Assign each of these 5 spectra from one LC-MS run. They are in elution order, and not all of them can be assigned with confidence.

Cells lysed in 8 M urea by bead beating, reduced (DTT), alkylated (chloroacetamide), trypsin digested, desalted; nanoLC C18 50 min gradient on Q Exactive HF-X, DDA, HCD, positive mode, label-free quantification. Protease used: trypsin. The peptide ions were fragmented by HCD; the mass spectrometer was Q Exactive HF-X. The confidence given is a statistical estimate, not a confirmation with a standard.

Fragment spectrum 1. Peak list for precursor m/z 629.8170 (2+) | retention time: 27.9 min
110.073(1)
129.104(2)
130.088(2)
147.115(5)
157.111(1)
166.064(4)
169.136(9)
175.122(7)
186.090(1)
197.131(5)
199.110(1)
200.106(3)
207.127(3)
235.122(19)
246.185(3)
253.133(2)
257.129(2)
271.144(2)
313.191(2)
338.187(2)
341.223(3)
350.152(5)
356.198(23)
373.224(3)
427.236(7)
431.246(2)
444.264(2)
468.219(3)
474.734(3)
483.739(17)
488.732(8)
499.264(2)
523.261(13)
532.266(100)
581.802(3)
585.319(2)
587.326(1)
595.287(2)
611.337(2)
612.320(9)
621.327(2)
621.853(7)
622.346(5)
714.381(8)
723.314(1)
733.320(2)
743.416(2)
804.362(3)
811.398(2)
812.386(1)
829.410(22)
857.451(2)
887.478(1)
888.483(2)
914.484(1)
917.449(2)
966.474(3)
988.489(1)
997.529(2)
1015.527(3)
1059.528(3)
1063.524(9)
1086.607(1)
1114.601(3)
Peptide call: AQAALAAEN(deam)NER
Estimated probability: 0.45
Other possibilities: AQAALAAENN(deam)ER, 0.25; something else, 0.30
The doubt is over which residue is modified.
Identified fragments (first sequence):
110.073(1) "?"
129.104(2) "?"
130.088(2) "?"
147.115(5) "?"
157.111(1) "y1-H2O"
166.064(4) "?"
169.136(9) "?"
175.122(7) "y1"
186.090(1) "?"
197.131(5) "?"
199.110(1) "?"
200.106(3) "b2"
207.127(3) "?"
235.122(19) "?"
246.185(3) "?"
253.133(2) "b3-H2O"
257.129(2) "?"
271.144(2) "b3"
313.191(2) "?"
338.187(2) "?"
341.223(3) "?"
350.152(5) "?"
356.198(23) "?"
373.224(3) "?"
427.236(7) "?"
431.246(2) "?"
444.264(2) "?"
468.219(3) "?"
474.734(3) "?"
483.739(17) "?"
488.732(8) "?"
499.264(2) "?"
523.261(13) "?"
532.266(100) "?"
581.802(3) "?"
585.319(2) "?"
587.326(1) "?"
595.287(2) "?"
611.337(2) "?"
612.320(9) "?"
621.327(2) "?"
621.853(7) "?"
622.346(5) "?"
714.381(8) "?"
723.314(1) "?"
733.320(2) "y6"
743.416(2) "?"
804.362(3) "y7"
811.398(2) "?"
812.386(1) "?"
829.410(22) "?"
857.451(2) "?"
887.478(1) "?"
888.483(2) "?"
914.484(1) "?"
917.449(2) "y8"
966.474(3) "?"
988.489(1) "y9"
997.529(2) "?"
1015.527(3) "?"
1059.528(3) "y10"
1063.524(9) "?"
1086.607(1) "?"
1114.601(3) "?"

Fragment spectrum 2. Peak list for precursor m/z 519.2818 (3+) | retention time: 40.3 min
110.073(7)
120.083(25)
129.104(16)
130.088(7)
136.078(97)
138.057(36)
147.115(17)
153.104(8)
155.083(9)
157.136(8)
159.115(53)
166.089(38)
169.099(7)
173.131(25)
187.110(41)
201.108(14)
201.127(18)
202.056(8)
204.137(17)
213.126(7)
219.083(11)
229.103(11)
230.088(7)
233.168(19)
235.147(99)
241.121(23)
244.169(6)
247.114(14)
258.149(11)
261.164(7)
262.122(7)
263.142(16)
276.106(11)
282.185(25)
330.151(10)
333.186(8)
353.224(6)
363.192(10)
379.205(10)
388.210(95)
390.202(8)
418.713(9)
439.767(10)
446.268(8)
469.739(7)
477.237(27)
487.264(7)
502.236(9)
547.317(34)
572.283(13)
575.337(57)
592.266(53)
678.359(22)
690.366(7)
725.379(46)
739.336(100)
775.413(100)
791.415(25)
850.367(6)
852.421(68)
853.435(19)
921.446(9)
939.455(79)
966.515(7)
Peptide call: AM(ox)GLSLLQPSHASAR as its M+1 isotope
Estimated probability: 0.65
Other possibilities: something else, 0.35
Identified fragments:
110.073(7) "H immonium"
120.083(25) "?"
129.104(16) "?"
130.088(7) "?"
136.078(97) "?"
138.057(36) "?"
147.115(17) "?"
153.104(8) "?"
155.083(9) "b2-CH4SO"
157.136(8) "?"
159.115(53) "?"
166.089(38) "?"
169.099(7) "?"
173.131(25) "?"
187.110(41) "?"
201.108(14) "?"
201.127(18) "?"
202.056(8) "?"
204.137(17) "?"
213.126(7) "?"
219.083(11) "b2"
229.103(11) "?"
230.088(7) "?"
233.168(19) "?"
235.147(99) "?"
241.121(23) "?"
244.169(6) "?"
247.114(14) "?"
258.149(11) "?"
261.164(7) "?"
262.122(7) "?"
263.142(16) "?"
276.106(11) "b3"
282.185(25) "?"
330.151(10) "?"
333.186(8) "y3"
353.224(6) "?"
363.192(10) "y7(2+)"
379.205(10) "?"
388.210(95) "?"
390.202(8) "?"
418.713(9) "y8-NH3(2+)"
439.767(10) "?"
446.268(8) "?"
469.739(7) "?"
477.237(27) "?"
487.264(7) "?"
502.236(9) "?"
547.317(34) "?"
572.283(13) "?"
575.337(57) "?"
592.266(53) "?"
678.359(22) "?"
690.366(7) "?"
725.379(46) "y7"
739.336(100) "?"
775.413(100) "?"
791.415(25) "?"
850.367(6) "?"
852.421(68) "?"
853.435(19) "y8"
921.446(9) "?"
939.455(79) "?"
966.515(7) "y9"

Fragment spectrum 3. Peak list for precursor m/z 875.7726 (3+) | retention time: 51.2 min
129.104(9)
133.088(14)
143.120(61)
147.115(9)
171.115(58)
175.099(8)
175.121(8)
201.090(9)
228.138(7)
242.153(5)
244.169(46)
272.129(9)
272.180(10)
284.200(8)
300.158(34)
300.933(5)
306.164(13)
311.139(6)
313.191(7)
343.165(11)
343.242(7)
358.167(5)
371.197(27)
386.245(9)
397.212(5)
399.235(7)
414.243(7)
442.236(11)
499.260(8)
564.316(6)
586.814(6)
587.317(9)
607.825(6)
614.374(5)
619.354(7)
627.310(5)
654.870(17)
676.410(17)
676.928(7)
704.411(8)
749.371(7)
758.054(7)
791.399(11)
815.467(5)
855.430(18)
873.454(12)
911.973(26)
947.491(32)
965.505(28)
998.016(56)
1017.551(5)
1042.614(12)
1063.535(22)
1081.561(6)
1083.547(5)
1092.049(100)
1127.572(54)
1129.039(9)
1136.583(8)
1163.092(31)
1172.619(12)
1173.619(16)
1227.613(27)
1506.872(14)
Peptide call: AVEAAGMTALQTQVGDRYVVEEMR as its M+1 isotope
Estimated probability: 0.90
Other possibilities: none
Modifications: none
Formula: C110H182N32O38S2
Protein's organism: Carnobacterium divergens
Residues the ladder does not order: A1-V2, T12-V14, G15-D16, R17-E22
Identified fragments:
129.104(9) "?"
133.088(14) "?"
143.120(61) "a2"
147.115(9) "?"
171.115(58) "b2"
175.099(8) "?"
175.121(8) "y1"
201.090(9) "int(EA)"
228.138(7) "int(QV)"
242.153(5) "int(LQ)"
244.169(46) "?"
272.129(9) "int(EAA)"
272.180(10) "?"
284.200(8) "?"
300.158(34) "b3"
300.933(5) "?"
306.164(13) "y2"
311.139(6) "?"
313.191(7) "int(ALQ)"
343.165(11) "?"
343.242(7) "?"
358.167(5) "int(VEE)"
371.197(27) "b4"
386.245(9) "?"
397.212(5) "?"
399.235(7) "?"
414.243(7) "a5"
442.236(11) "b5"
499.260(8) "b6"
564.316(6) "?"
586.814(6) "?"
587.317(9) "?"
607.825(6) "?"
614.374(5) "?"
619.354(7) "?"
627.310(5) "y10(2+)"
654.870(17) "?"
676.410(17) "?"
676.928(7) "?"
704.411(8) "?"
749.371(7) "?"
758.054(7) "?"
791.399(11) "y13(2+)"
815.467(5) "?"
855.430(18) "y14(2+)"
873.454(12) "?"
911.973(26) "y15(2+)"
947.491(32) "y16(2+)"
965.505(28) "?"
998.016(56) "y17(2+)"
1017.551(5) "?"
1042.614(12) "?"
1063.535(22) "y18(2+)"
1081.561(6) "y8"
1083.547(5) "?"
1092.049(100) "y19(2+)"
1127.572(54) "y20(2+)"
1129.039(9) "?"
1136.583(8) "?"
1163.092(31) "y21(2+)"
1172.619(12) "?"
1173.619(16) "?"
1227.613(27) "y22(2+)"
1506.872(14) "?"

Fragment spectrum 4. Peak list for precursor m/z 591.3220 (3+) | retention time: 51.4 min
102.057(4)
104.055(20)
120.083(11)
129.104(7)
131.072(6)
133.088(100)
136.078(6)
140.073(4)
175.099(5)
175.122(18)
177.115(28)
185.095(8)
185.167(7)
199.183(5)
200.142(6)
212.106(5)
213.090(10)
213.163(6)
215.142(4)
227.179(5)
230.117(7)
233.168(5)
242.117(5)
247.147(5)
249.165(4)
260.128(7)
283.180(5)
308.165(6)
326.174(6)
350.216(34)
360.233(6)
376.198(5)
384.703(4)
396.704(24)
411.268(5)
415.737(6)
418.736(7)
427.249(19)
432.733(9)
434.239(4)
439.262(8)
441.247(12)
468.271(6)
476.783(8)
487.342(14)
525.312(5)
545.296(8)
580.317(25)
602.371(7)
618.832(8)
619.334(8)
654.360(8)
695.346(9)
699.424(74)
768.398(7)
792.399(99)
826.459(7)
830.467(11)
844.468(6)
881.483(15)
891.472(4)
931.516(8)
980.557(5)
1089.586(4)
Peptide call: PGKELENLVPDYLER
Estimated probability: 0.99
Other possibilities: none
Modifications: none
Formula: C79H126N20O26
Precursor error: +16.3 ppm
Protein's organism: Carnobacterium divergens
Residues the ladder does not order: P1-K3, E4-L5, Y12-E14
Identified fragments:
102.057(4) "E immonium"
104.055(20) "?"
120.083(11) "?"
129.104(7) "?"
131.072(6) "?"
133.088(100) "b3-H2O(2+)"
136.078(6) "Y immonium"
140.073(4) "?"
175.099(5) "?"
175.122(18) "y1"
177.115(28) "?"
185.095(8) "int(PD-CO)"
185.167(7) "int(LV-CO)"
199.183(5) "?"
200.142(6) "?"
212.106(5) "?"
213.090(10) "int(PD)"
213.163(6) "int(LV)"
215.142(4) "?"
227.179(5) "?"
230.117(7) "?"
233.168(5) "?"
242.117(5) "?"
247.147(5) "?"
249.165(4) "?"
260.128(7) "?"
283.180(5) "b3"
308.165(6) "?"
326.174(6) "?"
350.216(34) "?"
360.233(6) "?"
376.198(5) "?"
384.703(4) "b7(2+)"
396.704(24) "y6(2+)"
411.268(5) "?"
415.737(6) "?"
418.736(7) "?"
427.249(19) "?"
432.733(9) "b8-NH3(2+)"
434.239(4) "?"
439.262(8) "?"
441.247(12) "b8(2+)"
468.271(6) "?"
476.783(8) "?"
487.342(14) "?"
525.312(5) "b5"
545.296(8) "?"
580.317(25) "y4"
602.371(7) "?"
618.832(8) "?"
619.334(8) "?"
654.360(8) "b6"
695.346(9) "y5"
699.424(74) "?"
768.398(7) "b7"
792.399(99) "y6"
826.459(7) "?"
830.467(11) "?"
844.468(6) "?"
881.483(15) "b8"
891.472(4) "y7"
931.516(8) "?"
980.557(5) "b9"
1089.586(4) "?"

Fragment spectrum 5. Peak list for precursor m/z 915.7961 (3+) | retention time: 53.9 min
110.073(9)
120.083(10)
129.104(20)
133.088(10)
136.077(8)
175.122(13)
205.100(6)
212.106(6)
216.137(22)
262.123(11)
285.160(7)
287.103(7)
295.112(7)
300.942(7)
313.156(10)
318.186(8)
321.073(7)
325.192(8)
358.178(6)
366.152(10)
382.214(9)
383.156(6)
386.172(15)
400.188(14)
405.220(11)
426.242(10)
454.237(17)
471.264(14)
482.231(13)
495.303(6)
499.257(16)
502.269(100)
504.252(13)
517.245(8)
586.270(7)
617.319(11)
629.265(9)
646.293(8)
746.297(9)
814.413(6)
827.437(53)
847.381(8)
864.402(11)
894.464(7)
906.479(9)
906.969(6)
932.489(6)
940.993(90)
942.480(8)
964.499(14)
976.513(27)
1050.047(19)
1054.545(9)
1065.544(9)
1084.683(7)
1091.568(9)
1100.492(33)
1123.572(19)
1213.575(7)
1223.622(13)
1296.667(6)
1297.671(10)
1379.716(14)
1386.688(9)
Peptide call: IGDNVM(ox)FAPGVQLYSATHPLDPTER as its M+1 isotope
Estimated probability: 0.99
Other possibilities: none
Modifications: oxidation on M6
Formula: C121H186N32O39S
Protein's organism: Carnobacterium divergens
Residues the ladder does not order: I1-N4, P9-V11, Q12-L13, S15-A16, P19-D21, T23-E24
Identified fragments:
110.073(9) "H immonium"
120.083(10) "F immonium"
129.104(20) "?"
133.088(10) "?"
136.077(8) "Y immonium"
175.122(13) "y1"
205.100(6) "?"
212.106(6) "?"
216.137(22) "?"
262.123(11) "?"
285.160(7) "int(GVQ)"
287.103(7) "int(GDN)"
295.112(7) "?"
300.942(7) "?"
313.156(10) "?"
318.186(8) "?"
321.073(7) "?"
325.192(8) "int(APGV)"
358.178(6) "?"
366.152(10) "int(M(ox)FA)"
382.214(9) "int(PGVQ)"
383.156(6) "b4-NH3"
386.172(15) "int(GDNV)"
400.188(14) "b4"
405.220(11) "y3"
426.242(10) "?"
454.237(17) "?"
471.264(14) "a5"
482.231(13) "b5-NH3"
495.303(6) "int(PGVQL)"
499.257(16) "b5"
502.269(100) "y4"
504.252(13) "?"
517.245(8) "?"
586.270(7) "?"
617.319(11) "?"
629.265(9) "b6-NH3"
646.293(8) "b6"
746.297(9) "?"
814.413(6) "y14(2+)"
827.437(53) "y7"
847.381(8) "b8-NH3"
864.402(11) "b8"
894.464(7) "?"
906.479(9) "?"
906.969(6) "?"
932.489(6) "y17-NH3(2+)"
940.993(90) "y17(2+)"
942.480(8) "?"
964.499(14) "y8"
976.513(27) "y18(2+)"
1050.047(19) "y19(2+)"
1054.545(9) "?"
1065.544(9) "y9"
1084.683(7) "?"
1091.568(9) "y20-CH4SO(2+)"
1100.492(33) "?"
1123.572(19) "y20(2+)"
1213.575(7) "?"
1223.622(13) "y11"
1296.667(6) "?"
1297.671(10) "?"
1379.716(14) "?"
1386.688(9) "y12"